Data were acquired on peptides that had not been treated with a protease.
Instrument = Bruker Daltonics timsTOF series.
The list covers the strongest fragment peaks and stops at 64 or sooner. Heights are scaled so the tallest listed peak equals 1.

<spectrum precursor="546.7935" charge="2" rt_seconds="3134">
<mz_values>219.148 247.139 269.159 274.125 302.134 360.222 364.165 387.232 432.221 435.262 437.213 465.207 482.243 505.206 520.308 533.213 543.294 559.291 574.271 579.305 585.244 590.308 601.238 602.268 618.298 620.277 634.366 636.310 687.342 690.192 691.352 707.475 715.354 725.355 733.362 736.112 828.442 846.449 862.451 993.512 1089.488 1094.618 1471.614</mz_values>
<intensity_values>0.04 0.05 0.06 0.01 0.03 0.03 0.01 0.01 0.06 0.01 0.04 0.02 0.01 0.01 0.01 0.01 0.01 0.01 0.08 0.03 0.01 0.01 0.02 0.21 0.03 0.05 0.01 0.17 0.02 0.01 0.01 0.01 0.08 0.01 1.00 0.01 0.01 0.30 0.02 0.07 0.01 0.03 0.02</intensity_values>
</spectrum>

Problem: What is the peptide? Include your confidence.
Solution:
1. VFLPGFYHL, probability 99%

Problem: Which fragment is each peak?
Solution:
219.148  a2
247.139  b2
269.159  y2
360.222  b3
432.221  y3
465.207  PGFY internal
602.268  PGFYH internal
636.310  y5
733.362  y6
846.449  y7
993.512  y8

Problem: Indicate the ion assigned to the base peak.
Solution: The identity of the m/z 733.362 peak is y6: the last 6 residues (PGFYHL), charge 1+.

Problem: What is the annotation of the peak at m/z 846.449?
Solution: m/z 846.449 is assigned as y7, that is, the last 7 residues (LPGFYHL), charge 1+.